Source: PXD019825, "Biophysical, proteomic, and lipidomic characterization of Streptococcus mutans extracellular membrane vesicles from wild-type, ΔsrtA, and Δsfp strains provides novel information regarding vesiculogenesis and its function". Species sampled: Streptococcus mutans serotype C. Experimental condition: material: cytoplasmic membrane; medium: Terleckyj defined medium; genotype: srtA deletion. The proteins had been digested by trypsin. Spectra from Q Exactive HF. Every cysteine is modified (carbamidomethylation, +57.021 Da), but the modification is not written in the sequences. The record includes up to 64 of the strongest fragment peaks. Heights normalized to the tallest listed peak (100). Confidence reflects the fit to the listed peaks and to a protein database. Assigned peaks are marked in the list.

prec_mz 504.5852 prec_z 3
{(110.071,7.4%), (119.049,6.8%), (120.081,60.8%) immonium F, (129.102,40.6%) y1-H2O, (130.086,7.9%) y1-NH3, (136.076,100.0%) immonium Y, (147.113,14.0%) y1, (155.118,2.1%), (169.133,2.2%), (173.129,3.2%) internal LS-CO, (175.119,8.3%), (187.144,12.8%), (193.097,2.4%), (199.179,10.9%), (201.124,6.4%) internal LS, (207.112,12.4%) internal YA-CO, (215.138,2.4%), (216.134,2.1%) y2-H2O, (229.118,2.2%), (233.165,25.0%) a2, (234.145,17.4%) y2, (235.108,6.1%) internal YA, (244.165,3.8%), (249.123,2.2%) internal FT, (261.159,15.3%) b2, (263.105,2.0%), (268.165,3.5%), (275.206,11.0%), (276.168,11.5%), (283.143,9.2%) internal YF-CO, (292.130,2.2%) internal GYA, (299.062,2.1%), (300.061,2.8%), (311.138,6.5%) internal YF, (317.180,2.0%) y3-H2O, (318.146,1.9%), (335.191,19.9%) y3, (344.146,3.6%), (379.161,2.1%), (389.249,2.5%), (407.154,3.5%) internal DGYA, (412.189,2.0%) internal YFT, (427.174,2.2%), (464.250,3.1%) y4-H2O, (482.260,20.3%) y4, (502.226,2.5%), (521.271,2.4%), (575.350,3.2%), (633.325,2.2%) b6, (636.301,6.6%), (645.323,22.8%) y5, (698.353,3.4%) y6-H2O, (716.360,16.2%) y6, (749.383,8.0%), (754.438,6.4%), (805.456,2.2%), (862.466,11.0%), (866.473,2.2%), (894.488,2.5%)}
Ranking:
1. FILSDGYAYFTSK | 99%
PTMs: none; Theoretical neutral mass: 1510.7344 Da; Precursor mass error: -0.4 ppm; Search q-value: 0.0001; Species: Streptococcus mutans; Observed mass: 1510.734 Da